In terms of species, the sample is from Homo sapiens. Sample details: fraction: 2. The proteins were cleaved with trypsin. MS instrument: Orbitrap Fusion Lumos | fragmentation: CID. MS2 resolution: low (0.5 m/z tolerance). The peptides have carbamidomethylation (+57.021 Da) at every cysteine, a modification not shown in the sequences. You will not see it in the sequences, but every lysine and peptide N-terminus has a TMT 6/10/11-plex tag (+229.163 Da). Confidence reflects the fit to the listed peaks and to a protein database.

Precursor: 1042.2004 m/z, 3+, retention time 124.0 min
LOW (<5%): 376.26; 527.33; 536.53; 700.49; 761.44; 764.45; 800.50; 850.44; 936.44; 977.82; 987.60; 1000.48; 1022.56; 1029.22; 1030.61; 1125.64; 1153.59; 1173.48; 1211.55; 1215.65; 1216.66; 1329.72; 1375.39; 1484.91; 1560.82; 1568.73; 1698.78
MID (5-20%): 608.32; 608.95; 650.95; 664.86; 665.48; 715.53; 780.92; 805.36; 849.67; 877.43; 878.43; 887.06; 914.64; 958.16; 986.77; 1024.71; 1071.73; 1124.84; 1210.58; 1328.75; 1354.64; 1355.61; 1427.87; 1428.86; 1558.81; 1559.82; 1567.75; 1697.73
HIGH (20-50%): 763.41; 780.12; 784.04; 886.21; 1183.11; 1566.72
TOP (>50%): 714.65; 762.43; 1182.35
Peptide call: RVLECLASGIVMPDGSGIYDPCEK (prob. 0.99)
Modified residues: only the fixed ones
Share of listed intensity explained: 84%
Cleavages seen: 14 of 23
Protein match: Interleukin enhancer-binding factor 3 (ILF3, Q12906)
Protein positions: 274-297
Observed mass: 3123.579 Da
Order not shown by the fragments: R1-L6, S8-G9, P13-D14, I18-Y19, C22-E23
Fragment ions: y1 at 376.26 | y3 at 665.48 | y4 at 762.43 | y5 at 877.43 | y7 at 1153.59 | y8 at 1210.58 | y10 at 1354.64 | y12 at 1566.72 | y12++ at 784.04 | y13 at 1697.73 | y13++ at 849.67 | b6 at 1000.48 | b7 at 1071.73 | b7++ at 536.53 | b9 at 1215.65 | b9++ at 608.32 | b10 at 1328.75 | b10++ at 664.86 | b11 at 1427.87 | b11++ at 714.65 | b12 at 1558.81 | b12++ at 780.12 | b14++ at 886.21 | b15++ at 914.64 | b16++ at 958.16 | b17++ at 986.77 | b19++ at 1124.84 | b20++ at 1182.35 | b23++ at 1375.39 | y6-H2O at 1022.56 | y4 M+1 at 763.41 | y5 M+1 at 878.43 | y8 M+1 at 1211.55 | b9 M+1 at 1216.66 | b10 M+1 at 1329.72 | y10 M+1 at 1355.61 | b11 M+1 at 1428.86 | b12 M+1 at 1559.82 | y12 M+1 at 1567.75 | y13 M+1 at 1698.78